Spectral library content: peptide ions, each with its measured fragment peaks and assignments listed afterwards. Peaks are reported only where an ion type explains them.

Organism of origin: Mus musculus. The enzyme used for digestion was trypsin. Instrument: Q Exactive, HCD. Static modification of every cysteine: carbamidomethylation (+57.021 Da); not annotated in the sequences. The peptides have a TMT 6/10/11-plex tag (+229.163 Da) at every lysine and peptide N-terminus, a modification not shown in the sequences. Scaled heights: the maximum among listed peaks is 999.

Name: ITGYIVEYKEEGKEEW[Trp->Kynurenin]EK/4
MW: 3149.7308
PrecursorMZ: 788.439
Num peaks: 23
136.076 64 Imm-Y
230.170 999 intact tag
315.259 123 a1
322.140 39 int. TGY
343.254 203 b1
376.275 318 y1
444.302 53 b2
501.323 74 b3
505.319 59 y2
636.394 46 a4
664.386 147 b4
678.370 62 y3-NH3
684.381 64 y7^2
695.391 67 y3
716.059 59 y11^3
777.471 100 b5
813.423 52 y9^2
824.438 34 y4
876.543 47 b6
892.495 40 b11^2
936.837 69 y17^3
953.475 45 y5
1005.580 69 b7
Certainty: 0.90

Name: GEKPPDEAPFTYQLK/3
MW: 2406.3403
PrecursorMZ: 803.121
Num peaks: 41
136.076 53 Imm-Y
217.134 118 int. PF-CO
230.170 615 intact tag
245.128 85 int. PF
287.192 34 b1
292.130 27 int. YQ
310.141 29 int. PPD
328.166 61 int. PFT-H2O
346.176 59 int. PFT
376.276 453 y1
387.250 98 b3^2
388.239 57 a2
416.234 170 b2
435.776 44 b4^2
439.180 29 int. PPDE
489.360 340 y2
510.221 39 int. PPDEA
541.816 999 b6^2
599.409 29 y3-H2O
600.393 94 y3-NH3
606.338 415 b7^2
617.418 178 y3
641.856 214 b8^2
667.400 33 int. KPPD
690.381 47 b9^2
745.499 41 a3
763.914 34 b10^2
764.416 41 b10^2+i
773.492 143 b3
780.482 141 y4
805.436 52 b11-H2O^2
805.937 71 b11-H2O^2+i
814.440 28 b11^2
881.530 129 y5
1028.595 47 y6
1082.627 74 b6
1125.655 136 y7
1196.687 33 y8
1211.667 57 b7
1282.707 48 b8
1325.737 50 y9
Certainty: 0.99

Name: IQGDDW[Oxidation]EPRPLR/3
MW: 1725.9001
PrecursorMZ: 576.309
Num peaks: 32
101.072 46 Imm-Q
102.056 129 Imm-E
112.087 121 Imm-R-NH3
157.108 68 y1-H2O
158.093 92 y1-NH3
175.119 682 y1
183.149 65 int. PL-CO
211.145 60 int. PL
230.170 944 intact tag
254.162 158 int. PR
262.670 56 y4-NH3^2
311.196 137 y5-NH3^2
315.260 173 a1
318.109 58 int. DW[Oxidation]
319.709 999 y5^2
343.255 343 b1
367.245 50 y3-H2O
368.229 89 y3-NH3
385.256 353 y3
464.299 93 int. PRPL
471.315 165 b2
476.262 59 y7-H2O^2
485.267 489 y7^2
524.332 55 y4-NH3
528.335 55 b3
542.781 122 y8^2
621.384 443 y5-NH3
638.411 92 y5
643.362 262 b4
758.389 609 b5
960.466 70 b6
1089.506 47 b7
Certainty: 0.90